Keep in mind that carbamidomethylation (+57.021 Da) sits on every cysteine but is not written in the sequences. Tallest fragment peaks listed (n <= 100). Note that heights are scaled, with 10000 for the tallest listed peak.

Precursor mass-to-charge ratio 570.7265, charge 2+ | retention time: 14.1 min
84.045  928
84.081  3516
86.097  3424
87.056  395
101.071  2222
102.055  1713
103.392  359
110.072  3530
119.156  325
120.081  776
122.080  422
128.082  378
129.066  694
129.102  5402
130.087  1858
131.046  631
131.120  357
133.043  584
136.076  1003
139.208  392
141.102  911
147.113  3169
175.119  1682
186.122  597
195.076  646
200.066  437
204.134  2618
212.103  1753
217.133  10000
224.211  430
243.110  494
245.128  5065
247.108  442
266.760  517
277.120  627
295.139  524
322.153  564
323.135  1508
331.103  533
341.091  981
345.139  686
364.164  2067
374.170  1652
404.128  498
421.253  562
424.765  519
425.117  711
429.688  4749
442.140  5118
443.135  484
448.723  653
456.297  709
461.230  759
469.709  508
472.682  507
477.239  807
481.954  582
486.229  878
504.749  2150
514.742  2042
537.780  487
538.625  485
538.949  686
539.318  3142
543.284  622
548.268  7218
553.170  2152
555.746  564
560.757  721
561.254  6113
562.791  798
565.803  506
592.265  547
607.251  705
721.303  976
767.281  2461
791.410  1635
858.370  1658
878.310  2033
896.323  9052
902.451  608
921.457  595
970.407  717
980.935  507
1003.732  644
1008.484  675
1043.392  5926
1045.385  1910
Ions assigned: [(147.11, "y1"), (204.13, "y2"), (364.16, "y3"), (247.11, "y4++"), (607.25, "y5"), (767.28, "y6"), (896.32, "y7"), (1043.39, "y8"), (245.13, "b2"), (374.17, "b3"), (129.10, "y1-H2O"), (130.09, "y1-NH3"), (186.12, "y2-H2O"), (878.31, "y7-H2O"), (217.13, "a2"), (84.05, "E-H2O immonium"), (84.08, "K-NH3 immonium"), (87.06, "N immonium"), (102.06, "E immonium"), (120.08, "F immonium"), (133.04, "C(cam) immonium")]
Rank 1: PFECNECGK
Certainty: 45%
Alternative assignments: PFECQDCGK (30%); PFECDQCGK (15%)
Another sequence also explains some of the peaks.
Precursor neutral mass: 1139.438 Da

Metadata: Species: Homo sapiens. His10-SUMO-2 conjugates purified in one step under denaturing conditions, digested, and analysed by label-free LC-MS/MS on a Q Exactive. The sample: strain: U2OS; treatment: hydroxyurea; time: 2 h; extract: His10-SUMO-2 conjugate purification (denaturing). Enzymatic digestion was performed using trypsin. The data were collected using HCD fragmentation.